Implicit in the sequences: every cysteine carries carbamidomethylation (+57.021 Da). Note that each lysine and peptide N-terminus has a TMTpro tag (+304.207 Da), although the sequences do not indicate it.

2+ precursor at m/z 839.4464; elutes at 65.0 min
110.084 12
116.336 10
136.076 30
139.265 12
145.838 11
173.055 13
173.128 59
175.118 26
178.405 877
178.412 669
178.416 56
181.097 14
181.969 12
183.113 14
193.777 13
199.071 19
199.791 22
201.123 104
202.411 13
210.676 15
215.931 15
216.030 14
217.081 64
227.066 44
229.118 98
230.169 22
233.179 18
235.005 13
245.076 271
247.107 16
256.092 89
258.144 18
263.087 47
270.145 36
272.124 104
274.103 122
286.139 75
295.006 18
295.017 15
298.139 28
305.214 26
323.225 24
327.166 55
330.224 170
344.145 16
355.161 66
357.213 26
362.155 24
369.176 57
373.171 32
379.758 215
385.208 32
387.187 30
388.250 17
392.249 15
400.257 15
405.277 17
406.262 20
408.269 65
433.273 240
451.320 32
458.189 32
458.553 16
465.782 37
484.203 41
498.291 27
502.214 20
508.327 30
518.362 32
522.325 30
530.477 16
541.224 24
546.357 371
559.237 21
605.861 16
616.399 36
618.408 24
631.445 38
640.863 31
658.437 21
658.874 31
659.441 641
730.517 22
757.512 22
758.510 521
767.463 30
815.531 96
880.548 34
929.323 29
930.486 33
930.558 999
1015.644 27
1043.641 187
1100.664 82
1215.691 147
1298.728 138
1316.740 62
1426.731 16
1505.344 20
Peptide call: QILVGDIGDTVED
Posterior probability: 99%
Modifications: only the fixed ones
Chemical formula: C66[13C]7H121N15[15N]2O27
Monoisotopic mass: 1676.8793 Da
Error: -0.6 ppm
Cleavages seen: 11 of 12
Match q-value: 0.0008
From protein: Cofilin-2 (CFL2, Q9Y281)
Organism: Homo sapiens
Measured neutral mass: 1676.878 Da
Peptide ends: one end was not made by the enzyme
Stretches of unproven order: E12-D13
Peaks accounted for:
173.055,GD internal
173.128,TV-CO internal
183.113,TV-H2O internal
199.071,DT-H2O internal
201.123,TV internal
217.081,DT internal
229.118,DI internal
245.076,y2-H2O+
256.092,GDT-H2O internal
263.087,y2+
272.124,VGD internal
274.103,GDT internal
286.139,GDI internal
305.214,tag ion
344.145,y3-H2O+
362.155,y3+
373.171,GDTV internal
385.208,LVGD internal
387.187,IGDT internal
405.277,a1+
433.273,b1+
518.362,a2+
546.357,b2+
631.445,a3+
659.441,b3+
730.517,a4+
758.510,b4+
815.531,b5+
930.558,b6+
1015.644,a7+
1043.641,b7+
1100.664,b8+
1215.691,b9+
1298.728,b10-H2O+
1316.740,b10+

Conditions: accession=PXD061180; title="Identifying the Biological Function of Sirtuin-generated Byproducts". This one is from Homo sapiens. Experimental condition: strain: HCT116; material: cell lysate; extract: soluble fraction after 48-58 °C heat gradient; multiplexed treatments: water control, O-acetyl-ADP-ribose, ADP-ribose, nicotinamide, NAD, AMP (1 mM each). Peptides were produced with trypsin as the protease. Acquisition: HCD on Orbitrap Fusion Lumos.